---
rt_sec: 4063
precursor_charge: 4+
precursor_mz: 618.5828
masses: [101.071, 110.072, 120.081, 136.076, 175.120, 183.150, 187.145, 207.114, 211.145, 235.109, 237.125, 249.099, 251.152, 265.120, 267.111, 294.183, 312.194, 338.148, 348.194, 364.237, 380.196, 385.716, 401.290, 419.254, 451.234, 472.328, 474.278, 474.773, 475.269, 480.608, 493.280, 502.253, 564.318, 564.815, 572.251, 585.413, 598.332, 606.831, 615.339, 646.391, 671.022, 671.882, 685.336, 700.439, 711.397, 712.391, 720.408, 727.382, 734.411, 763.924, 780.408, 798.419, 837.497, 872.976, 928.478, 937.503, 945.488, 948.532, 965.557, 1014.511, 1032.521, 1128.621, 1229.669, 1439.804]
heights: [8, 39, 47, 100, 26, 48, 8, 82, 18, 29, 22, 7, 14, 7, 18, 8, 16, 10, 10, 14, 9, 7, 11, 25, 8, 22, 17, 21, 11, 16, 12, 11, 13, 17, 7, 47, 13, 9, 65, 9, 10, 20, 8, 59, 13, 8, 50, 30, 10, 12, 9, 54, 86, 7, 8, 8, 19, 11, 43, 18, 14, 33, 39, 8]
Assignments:
175.120 y_1
401.290 y_3
472.328 y_4
585.413 y_5
700.439 y_6
837.497 y_7
419.254 y_7 2+
965.557 y_8
1128.621 y_9
564.815 y_9 2+
1229.669 y_10
615.339 y_10 2+
671.882 y_11 2+
1439.804 y_12
720.408 y_12 2+
480.608 y_12 3+
763.924 y_13 2+
872.976 y_15 2+
937.503 y_16 2+
671.022 y_17 3+
235.109 b_2
348.194 b_3
727.382 b_6
798.419 b_7
945.488 b_8
1032.521 b_9
948.532 y_8-NH3
474.278 y_8-H2O 2+
474.773 y_8-NH3 2+
606.831 y_10-NH3 2+
711.397 y_12-H2O 2+
780.408 b_7-H2O
1014.511 b_9-H2O
207.114 a_2
183.150 internal-PI-CO
211.145 internal-PI
237.125 internal-TY-CO
249.099 internal-HE-H2O
251.152 internal-LH
265.120 internal-TY
267.111 internal-HE
294.183 internal-PIT-H2O
312.194 internal-PIT
338.148 internal-HEA
364.237 internal-LLH
380.196 internal-LHE
451.234 internal-LHEA
493.280 internal-LLHE
101.071 imm Q
110.072 imm H
120.081 imm F
136.076 imm Y
Proposed peptide: AYLLHEAFSPITYQHDLALLR
Certainty: 0.99
Lower-ranked matches: none in contention
Calculated mass: 2470.3009 Da; Bonds covered: 18 of 20; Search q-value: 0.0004; Protein: Coagulation factor XII (F12, A0A6J2DYT6); Location: 427-447; Protein's organism: Zalophus californianus; Order not shown by the fragments: A1-Y2

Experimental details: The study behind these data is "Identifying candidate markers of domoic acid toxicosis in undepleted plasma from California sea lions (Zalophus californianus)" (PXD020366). Sample source (organism): Zalophus californianus. The sample: material: plasma, undepleted. Proteins were cut into peptides with trypsin. Tandem mass spectra were obtained on Orbitrap Fusion Lumos.